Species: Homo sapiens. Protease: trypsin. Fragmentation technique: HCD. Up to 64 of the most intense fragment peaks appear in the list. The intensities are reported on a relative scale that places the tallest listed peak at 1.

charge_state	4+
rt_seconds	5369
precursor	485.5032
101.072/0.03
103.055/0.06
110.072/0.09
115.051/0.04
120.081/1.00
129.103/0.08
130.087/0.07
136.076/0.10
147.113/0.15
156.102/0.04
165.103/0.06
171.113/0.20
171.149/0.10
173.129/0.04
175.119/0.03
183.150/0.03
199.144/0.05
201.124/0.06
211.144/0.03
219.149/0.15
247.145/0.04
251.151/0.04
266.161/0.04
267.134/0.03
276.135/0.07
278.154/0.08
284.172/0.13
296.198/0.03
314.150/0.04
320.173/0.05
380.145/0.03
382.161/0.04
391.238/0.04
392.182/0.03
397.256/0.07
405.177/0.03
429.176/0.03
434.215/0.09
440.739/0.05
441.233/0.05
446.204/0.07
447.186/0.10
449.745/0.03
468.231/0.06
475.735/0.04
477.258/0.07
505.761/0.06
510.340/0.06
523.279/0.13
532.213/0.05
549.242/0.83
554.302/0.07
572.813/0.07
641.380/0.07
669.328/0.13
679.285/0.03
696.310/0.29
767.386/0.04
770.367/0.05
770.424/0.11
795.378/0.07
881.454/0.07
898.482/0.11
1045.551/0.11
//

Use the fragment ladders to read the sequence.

Precursor at m/z 485.5032 and 4+, hence neutral mass 1937.984 Da.

From the C-terminus, the y series, with water plus one proton (19.018) as its origin:
y1 147.113: +128.095 = K
y2 284.172: +137.059 = H
y3 397.256: +113.084 = L/I
y4 510.340: +113.084 = L/I
y5 641.380: +131.040 = M
y6 770.424: +129.044 = E
y7 898.482: +128.058 = Q
y8 1045.551: +147.069 = F
From: last y ion; to: whole peptide (MH+); difference: 893.44 = a gap (residues unknown)

b ladder, starting at 1.007 for a proton, read from the N-terminus:
b2 320.173: +319.166 = a gap (could be R + Y, in either order)
b3 434.215: +114.042 = N
b4 549.242: +115.027 = D
b5 696.310: +147.068 = F
b6 795.378: +99.068 = V

Between the cleavages of b 795.378 and y 1045.551, by the precursor mass: 99.07 = V

Partial sequence: [319.166]NDFVVFQEMLLHK. Each L may be isoleucine.

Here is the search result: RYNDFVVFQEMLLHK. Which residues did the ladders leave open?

319.166: RY, 319.164 by calculation
The whole peptide comes to 1937.982 Da, against 1937.984 measured.

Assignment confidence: 0.99
Annotation:
120.081 immonium F
549.242 b4
696.310 b5
219.149 int(FV-28)
147.113 y1
523.279 y8^2+
284.172 y2
898.482 y7
1045.551 y8
770.424 y6
171.149 int(VV-28)
136.076 immonium Y
434.215 b3
110.072 immonium H
129.103 y1-18
130.087 y1-17
572.813 y9^2+
276.135 int(FQ)
397.256 y3
881.454 y7-17
641.380 y5
795.378 b6
510.340 y4
440.739 y7-18^2+
441.233 y7-17^2+
532.213 b4-17
199.144 int(VV)
320.173 b2
266.161 y2-18
251.151 int(LH)
767.386 a6
247.145 int(FV)
101.072 immonium Q
679.285 b5-17
405.177 int(FQE)
449.745 y7^2+